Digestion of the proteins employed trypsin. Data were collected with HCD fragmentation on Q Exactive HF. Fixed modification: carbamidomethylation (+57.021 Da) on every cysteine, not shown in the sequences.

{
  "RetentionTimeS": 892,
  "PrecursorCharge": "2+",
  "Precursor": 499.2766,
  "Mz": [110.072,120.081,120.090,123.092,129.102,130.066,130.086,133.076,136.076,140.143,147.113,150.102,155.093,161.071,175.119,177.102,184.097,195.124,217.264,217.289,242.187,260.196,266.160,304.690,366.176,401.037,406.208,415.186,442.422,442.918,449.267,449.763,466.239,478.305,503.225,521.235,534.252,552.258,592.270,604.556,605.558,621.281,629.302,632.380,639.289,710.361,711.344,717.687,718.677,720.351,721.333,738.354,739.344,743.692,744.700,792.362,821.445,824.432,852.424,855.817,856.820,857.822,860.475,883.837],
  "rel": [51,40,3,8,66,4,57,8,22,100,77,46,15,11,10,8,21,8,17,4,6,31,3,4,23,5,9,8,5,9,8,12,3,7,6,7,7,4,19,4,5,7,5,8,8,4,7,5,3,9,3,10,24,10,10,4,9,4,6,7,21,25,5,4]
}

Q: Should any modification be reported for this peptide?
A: Yes, the peptide has succinylation on K2.

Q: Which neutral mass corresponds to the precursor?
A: 996.539 Da, calculated as (m/z − 1.00728) × 2.

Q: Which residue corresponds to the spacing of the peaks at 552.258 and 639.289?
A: The separation is 87.031, consistent with serine (S) at residue mass 87.032.

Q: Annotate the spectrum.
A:
110.072,imm H
129.102,y_1-H2O
130.086,y_1-NH3
147.113,y_1
242.187,y_2-H2O
260.196,y_2
366.176,b_2
534.252,b_3-H2O
552.258,b_3
621.281,b_4-H2O
632.380,y_5
639.289,b_4
710.361,a_5
720.351,b_5-H2O
721.333,b_5-NH3
738.354,b_5
860.475,y_6

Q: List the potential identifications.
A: HK[+100.0160]WSVLK 0.99